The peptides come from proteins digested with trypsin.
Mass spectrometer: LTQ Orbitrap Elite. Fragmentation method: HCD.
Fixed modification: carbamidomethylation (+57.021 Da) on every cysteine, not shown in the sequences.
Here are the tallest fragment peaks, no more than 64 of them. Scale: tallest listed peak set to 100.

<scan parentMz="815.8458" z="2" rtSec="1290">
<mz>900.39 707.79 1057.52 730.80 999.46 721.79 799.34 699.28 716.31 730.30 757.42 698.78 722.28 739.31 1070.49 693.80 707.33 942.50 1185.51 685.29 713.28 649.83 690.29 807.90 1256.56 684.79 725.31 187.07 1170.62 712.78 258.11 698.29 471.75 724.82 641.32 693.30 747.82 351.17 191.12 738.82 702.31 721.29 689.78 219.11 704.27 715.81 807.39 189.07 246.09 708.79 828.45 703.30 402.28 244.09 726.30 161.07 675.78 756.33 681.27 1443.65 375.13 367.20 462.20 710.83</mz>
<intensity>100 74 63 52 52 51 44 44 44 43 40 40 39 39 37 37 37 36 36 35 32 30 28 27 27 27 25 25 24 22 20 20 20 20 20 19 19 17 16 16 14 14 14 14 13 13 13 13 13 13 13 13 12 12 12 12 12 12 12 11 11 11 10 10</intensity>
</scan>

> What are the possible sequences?
GMGEADAVTGNTCGYK - confident, 99%

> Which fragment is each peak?
900.39 is y8; 999.46 is y9; 799.34 is y7; 1070.49 is y10; 1185.51 is y11; 685.29 is y13-NH3++ isotope; 1256.56 is y12; 684.79 is y13-NH3++; 258.11 is int(GEA); 693.30 is y13++; 189.07 is b2; 246.09 is b3; 161.07 is a2; 375.13 is b4; 367.20 is y3

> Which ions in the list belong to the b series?
b2, b3 and b4.